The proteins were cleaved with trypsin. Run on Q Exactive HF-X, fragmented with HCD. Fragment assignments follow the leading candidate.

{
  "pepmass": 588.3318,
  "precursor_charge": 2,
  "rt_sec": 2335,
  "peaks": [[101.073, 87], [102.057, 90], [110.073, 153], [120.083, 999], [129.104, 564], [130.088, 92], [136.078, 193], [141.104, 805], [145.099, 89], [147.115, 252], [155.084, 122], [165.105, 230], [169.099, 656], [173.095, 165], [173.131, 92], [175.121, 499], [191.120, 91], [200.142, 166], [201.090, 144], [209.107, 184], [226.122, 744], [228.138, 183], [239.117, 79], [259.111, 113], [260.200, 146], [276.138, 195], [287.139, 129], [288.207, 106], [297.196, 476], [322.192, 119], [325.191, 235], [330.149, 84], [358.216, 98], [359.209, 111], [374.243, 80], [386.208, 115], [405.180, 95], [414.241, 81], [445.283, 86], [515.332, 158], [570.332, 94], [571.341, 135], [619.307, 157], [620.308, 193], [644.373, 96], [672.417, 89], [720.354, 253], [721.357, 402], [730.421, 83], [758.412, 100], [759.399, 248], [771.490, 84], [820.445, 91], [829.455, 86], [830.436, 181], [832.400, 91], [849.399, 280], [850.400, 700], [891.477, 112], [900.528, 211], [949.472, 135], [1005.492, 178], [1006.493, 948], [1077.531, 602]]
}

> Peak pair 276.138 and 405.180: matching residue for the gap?
They sit 129.042 apart, and that matches glutamate (E) (residue mass 129.043).

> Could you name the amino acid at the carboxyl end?
Lysine, i.e. K.

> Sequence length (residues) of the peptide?
Its length is 10 residues.

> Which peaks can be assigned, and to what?
147.12  y1 +K
374.24  y3 +VQ
445.28  y4 +A
672.42  y6 +QV
771.49  y7 +V
900.53  y8 +E
276.14  b2 +FQ
405.18  b3 +E
129.10  y1-18
130.09  y1-17
259.11  b2-17
101.07  imm(Q)
102.06  imm(E)
120.08  imm(F)

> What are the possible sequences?
FQEVQVAVQK
Probability: 0.99

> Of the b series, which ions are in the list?
b2 and b3.

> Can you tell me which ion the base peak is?
m/z 120.083 represents imm(F), namely the immonium ion of phenylalanine.

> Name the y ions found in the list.
y1, y3, y4, y6, y7 and y8.

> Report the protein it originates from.
UPF0342 protein C122C_1249 (C122C_1249, A0A9Q3T082, Leuconostoc gasicomitatum), residues 45 to 54.